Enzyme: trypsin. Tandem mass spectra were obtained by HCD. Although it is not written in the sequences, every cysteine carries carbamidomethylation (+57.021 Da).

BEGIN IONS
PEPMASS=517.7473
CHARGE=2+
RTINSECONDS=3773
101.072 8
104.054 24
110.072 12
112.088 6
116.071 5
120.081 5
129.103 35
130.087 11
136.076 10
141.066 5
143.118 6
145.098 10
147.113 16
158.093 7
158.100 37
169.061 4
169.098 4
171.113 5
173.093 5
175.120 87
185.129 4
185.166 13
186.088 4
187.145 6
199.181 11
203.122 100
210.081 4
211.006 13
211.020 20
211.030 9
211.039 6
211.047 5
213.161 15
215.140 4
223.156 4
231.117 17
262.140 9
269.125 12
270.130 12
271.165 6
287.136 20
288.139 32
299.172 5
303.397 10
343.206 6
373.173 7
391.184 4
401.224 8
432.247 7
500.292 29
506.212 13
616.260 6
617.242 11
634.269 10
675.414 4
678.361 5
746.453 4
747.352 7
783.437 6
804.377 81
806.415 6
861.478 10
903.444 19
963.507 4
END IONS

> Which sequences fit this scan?
MVGLQDEDK
Posterior probability: 0.99
Next best: n/a

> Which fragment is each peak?
imm Q at 101.072 | imm M at 104.054 | y1-H2O at 129.103 | y1-NH3 at 130.087 | int. GL-CO at 143.118 | y1 at 147.113 | int. GL at 171.113 | a2 at 203.122 | b2 at 231.117 | y2 at 262.140 | b3-H2O at 270.130 | b3 at 288.139 | int. GLQ at 299.172 | y3-H2O at 373.173 | y3 at 391.184 | b4 at 401.224 | y4 at 506.212 | y5-H2O at 616.260 | y5-NH3 at 617.242 | y5 at 634.269 | y6 at 747.352 | y7 at 804.377 | y8 at 903.444